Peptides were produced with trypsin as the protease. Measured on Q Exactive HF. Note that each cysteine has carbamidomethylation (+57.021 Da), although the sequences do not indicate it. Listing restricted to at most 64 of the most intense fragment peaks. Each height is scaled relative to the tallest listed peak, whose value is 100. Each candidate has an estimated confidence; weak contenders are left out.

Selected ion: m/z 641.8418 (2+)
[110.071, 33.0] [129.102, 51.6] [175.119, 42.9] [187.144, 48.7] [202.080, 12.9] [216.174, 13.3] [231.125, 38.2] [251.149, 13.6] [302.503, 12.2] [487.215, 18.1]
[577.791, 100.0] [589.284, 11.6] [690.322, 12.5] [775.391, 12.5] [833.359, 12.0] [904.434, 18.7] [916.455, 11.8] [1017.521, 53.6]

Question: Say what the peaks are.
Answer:
mz,ion
577.791,y9(2+)
1017.521,y8
175.119,y1
110.071,imm H
904.434,y7
251.149,internal-HL
775.391,y6

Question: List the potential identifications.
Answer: KHLEEETLQR
Confidence: confident, 99%

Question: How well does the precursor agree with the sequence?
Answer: Expected m/z 641.8411; deviation +1.0 ppm.

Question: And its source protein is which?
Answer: Lamin Dm0 (100122279, A0A7M7GAW3), residues 201 to 210.